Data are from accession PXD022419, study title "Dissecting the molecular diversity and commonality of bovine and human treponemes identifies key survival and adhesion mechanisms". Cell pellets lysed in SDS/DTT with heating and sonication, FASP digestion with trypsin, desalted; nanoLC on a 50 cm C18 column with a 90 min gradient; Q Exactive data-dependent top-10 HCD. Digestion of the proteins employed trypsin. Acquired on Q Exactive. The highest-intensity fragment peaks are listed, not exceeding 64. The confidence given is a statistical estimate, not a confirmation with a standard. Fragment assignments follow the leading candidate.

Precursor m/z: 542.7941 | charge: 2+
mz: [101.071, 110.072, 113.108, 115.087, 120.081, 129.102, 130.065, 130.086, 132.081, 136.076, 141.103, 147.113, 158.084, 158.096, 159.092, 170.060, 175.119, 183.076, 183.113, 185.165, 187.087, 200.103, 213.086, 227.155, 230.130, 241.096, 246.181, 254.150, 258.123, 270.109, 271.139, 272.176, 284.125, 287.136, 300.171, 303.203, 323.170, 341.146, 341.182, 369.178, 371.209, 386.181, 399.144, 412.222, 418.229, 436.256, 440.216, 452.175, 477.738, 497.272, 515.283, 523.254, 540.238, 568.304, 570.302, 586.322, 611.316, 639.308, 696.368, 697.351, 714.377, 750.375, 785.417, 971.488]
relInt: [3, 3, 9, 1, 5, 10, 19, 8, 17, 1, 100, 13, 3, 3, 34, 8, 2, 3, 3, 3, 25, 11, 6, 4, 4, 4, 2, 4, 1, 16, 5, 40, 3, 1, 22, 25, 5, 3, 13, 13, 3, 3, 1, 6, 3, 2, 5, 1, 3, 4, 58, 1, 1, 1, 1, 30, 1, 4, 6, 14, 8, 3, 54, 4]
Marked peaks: 147.113: y1 | 246.181: y2 | 303.203: y3 | 418.229: y4 | 515.283: y5 | 586.322: y6 | 714.377: y7 | 785.417: y8 | 971.488: y9 | 300.171: b2 | 371.209: b3 | 570.302: b5 | 129.102: y1-H2O | 130.086: y1-NH3 | 497.272: y5-H2O | 568.304: y6-H2O | 696.368: y7-H2O | 697.351: y7-NH3 | 477.738: y9-NH3 2+ | 272.176: a2 | 200.103: internal AQ | 213.086: internal PD | 230.130: internal WA-CO | 258.123: internal WA | 270.109: internal PDG | 271.139: internal AQA | 284.125: internal APD | 341.146: internal APDG | 369.178: internal PDGV | 386.181: internal WAQ | 101.071: Q immonium | 159.092: W immonium
Proposed sequence: LWAQAPDGVK 0.99
Backbone bonds with an ion: 9 of 9; Protein match: Protease 2 (ptrB, S5ZKZ4); Measured neutral mass: 1083.574 Da; Order taken from the database: none